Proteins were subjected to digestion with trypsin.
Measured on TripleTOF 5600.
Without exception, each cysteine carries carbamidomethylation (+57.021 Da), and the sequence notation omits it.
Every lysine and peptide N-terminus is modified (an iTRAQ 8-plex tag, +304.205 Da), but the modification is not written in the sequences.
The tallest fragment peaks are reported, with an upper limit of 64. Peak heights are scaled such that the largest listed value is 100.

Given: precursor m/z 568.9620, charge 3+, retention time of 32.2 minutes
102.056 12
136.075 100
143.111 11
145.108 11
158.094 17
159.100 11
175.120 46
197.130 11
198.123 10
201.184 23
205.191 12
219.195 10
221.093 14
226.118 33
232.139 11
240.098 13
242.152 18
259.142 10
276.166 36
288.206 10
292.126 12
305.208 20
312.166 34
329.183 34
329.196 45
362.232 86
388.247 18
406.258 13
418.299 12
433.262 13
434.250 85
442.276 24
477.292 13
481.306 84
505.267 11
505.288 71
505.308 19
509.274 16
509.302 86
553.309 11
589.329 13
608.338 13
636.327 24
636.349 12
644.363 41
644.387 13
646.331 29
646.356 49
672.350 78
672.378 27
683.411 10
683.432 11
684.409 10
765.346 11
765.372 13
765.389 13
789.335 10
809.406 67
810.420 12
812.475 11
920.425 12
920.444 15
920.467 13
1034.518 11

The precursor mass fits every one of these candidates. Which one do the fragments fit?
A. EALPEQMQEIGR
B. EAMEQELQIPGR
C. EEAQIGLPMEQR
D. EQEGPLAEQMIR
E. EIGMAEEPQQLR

It's B: EAMEQELQIPGR. The b and y ions that match come to 5 for A, 10 for B, 3 for C, 4 for D and 4 for E.

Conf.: 99%
Explained peaks:
- imm(E), 102.056
- y1-NH3, 158.094
- y1, 175.120
- y2, 232.139
- cleaved tag, 305.208
- y3-NH3, 312.166
- y3, 329.196
- a1, 406.258
- b1, 434.250
- y4, 442.276
- a2, 477.292
- b2, 505.288
- y5-NH3, 553.309
- a3, 608.338
- b3, 636.327
- y6, 683.411
- b4, 765.372
- y7, 812.475